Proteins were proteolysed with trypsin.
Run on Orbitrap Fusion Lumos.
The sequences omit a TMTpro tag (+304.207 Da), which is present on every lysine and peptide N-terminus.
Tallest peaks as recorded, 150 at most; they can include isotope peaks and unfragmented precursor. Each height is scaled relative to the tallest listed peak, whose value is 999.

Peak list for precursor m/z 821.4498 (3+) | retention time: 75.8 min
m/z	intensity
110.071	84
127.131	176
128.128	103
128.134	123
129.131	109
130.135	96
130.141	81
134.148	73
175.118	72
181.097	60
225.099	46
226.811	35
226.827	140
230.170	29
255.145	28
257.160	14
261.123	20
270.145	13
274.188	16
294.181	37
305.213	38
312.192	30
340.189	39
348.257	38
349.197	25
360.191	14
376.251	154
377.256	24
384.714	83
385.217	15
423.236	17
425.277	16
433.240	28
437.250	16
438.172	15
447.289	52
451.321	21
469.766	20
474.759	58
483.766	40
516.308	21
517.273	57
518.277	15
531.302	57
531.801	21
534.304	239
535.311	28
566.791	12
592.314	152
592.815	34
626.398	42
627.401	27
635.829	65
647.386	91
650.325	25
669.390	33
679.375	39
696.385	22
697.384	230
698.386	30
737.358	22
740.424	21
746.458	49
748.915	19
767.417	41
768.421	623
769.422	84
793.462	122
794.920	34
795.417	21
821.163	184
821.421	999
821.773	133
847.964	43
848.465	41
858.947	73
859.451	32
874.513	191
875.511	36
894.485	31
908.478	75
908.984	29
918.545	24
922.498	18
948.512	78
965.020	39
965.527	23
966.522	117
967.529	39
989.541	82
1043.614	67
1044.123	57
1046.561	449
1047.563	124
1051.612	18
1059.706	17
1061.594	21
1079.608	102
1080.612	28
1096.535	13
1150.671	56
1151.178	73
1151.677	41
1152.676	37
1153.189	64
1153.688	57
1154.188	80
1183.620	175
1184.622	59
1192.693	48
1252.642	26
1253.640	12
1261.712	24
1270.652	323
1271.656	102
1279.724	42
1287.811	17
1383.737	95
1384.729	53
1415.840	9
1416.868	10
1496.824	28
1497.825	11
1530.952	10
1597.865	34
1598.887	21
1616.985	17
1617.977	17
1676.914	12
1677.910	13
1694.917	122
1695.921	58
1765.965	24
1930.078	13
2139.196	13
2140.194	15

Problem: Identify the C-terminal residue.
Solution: R, that is, arginine.

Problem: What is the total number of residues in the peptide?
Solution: It has 20 residues.

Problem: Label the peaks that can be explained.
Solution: b5 at 768.421; y9 at 1046.561; y11 at 1270.652; y4 at 534.304; b4 at 697.384; y7 at 874.513; reporter ion at 127.131; y10 at 1183.620; b1 at 376.251; y10²⁺ at 592.314; y9 iso1 at 1047.563; reporter ion at 128.134; y15 at 1694.917; b7 at 966.522; reporter ion at 129.131; reporter ion at 128.128; b8 at 1079.608; y11 iso1 at 1271.656; reporter ion at 130.135; y12 at 1383.737; y5 at 647.386; imm H at 110.071; b5 iso1 at 769.422; y8 at 989.541; reporter ion at 130.141; b7-H2O at 948.512; b15²⁺ at 908.478; b14²⁺ at 858.947; reporter ion at 134.148; y1 at 175.118; y11²⁺ at 635.829; y10 iso1 at 1184.622; y15 iso1 at 1695.921; y4-NH3 at 517.273; y12 iso1 at 1384.729; b2 at 447.289; y6 at 746.458; b9 at 1192.693; internal SH at 225.099; y15²⁺ at 847.964; b10 at 1279.724; y15²⁺ iso1 at 848.465; b4-H2O at 679.375; b16²⁺ at 965.020; b7 iso1 at 967.529; a1 at 348.257; cleaved tag at 305.213; internal PTL-H2O at 294.181; y7 iso1 at 875.511; y14 at 1597.865; y10²⁺ iso1 at 592.815; b13²⁺ at 794.920; a4 at 669.390; b14²⁺ iso1 at 859.451; b4 iso1 at 698.386; internal PTL at 312.192; b15²⁺ iso1 at 908.984; y13 at 1496.824; b8 iso1 at 1080.612; y4 iso1 at 535.311; y11-H2O at 1252.642; y16 at 1765.965; b10-H2O at 1261.712; b1 iso1 at 377.256; b16²⁺ iso1 at 965.527; a5 at 740.424; b3-H2O at 516.308; b13²⁺ iso1 at 795.417; b8-H2O at 1061.594; internal PY at 261.123; y13²⁺ at 748.915; a8 at 1051.612; y2 at 274.188; internal PTLI at 425.277; y3 at 437.250; internal HGDQ at 438.172; y4-NH3 iso1 at 518.277; y2-NH3 at 257.160; internal PYV at 360.191; y15-H2O iso1 at 1677.910; internal APT at 270.145; y11-H2O iso1 at 1253.640; y15-H2O at 1676.914; y13 iso1 at 1497.825

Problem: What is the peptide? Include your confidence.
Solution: AASYAPTLISHGDQVLPYVR (99%)